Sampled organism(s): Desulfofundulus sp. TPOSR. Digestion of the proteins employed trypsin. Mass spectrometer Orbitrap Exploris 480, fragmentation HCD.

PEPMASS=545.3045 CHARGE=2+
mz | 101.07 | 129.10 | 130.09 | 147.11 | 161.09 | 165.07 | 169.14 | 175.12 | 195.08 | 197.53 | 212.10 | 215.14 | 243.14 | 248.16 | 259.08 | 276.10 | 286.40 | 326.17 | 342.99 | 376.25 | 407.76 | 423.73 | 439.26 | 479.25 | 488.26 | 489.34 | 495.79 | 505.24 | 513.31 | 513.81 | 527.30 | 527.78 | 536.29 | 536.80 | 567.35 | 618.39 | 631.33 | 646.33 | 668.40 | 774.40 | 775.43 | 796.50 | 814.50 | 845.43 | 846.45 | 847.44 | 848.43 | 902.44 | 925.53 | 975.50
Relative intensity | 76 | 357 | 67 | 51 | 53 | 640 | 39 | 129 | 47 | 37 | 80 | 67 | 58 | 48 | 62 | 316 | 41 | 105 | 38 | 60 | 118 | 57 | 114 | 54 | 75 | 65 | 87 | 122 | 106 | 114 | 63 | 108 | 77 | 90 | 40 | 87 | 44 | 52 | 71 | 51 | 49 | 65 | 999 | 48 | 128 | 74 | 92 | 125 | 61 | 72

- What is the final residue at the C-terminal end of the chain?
  Lysine [K].

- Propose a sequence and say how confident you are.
  1) M(+15.99)QPVEIKTK	99%

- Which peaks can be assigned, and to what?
  y7+ at 814.50, y1-H2O+ at 129.10, b2+ at 276.10, y7++ at 407.76, internal PVEI at 439.26, precursor-CH4SO++ isotope at 513.81, precursor-CH4SO++ at 513.31, internal PVE at 326.17, precursor-NH3++ at 536.80, y5+ at 618.39, b2-CH4SO+ at 212.10, precursor-H2O++ at 536.29, imm(Q) at 101.07, internal PVEIKT at 668.40, y1-NH3+ at 130.09, y7-H2O+ at 796.50, y4+ at 489.34, b2-NH3+ at 259.08, y8-NH3+ at 925.53, y3+ at 376.25, y1+ at 147.11, y2+ at 248.16, internal PVEIK at 567.35

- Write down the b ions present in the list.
  b2.

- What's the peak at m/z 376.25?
  At m/z 376.25: y3+, corresponding to the last 3 residues (KTK), charge 1+.

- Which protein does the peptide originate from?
  Flavorubredoxin (SAMN02745219_01640, A0A1M6G5M6, Desulfofundulus thermosubterraneus), residues 1 to 9.

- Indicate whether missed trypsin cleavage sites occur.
  1: after K7.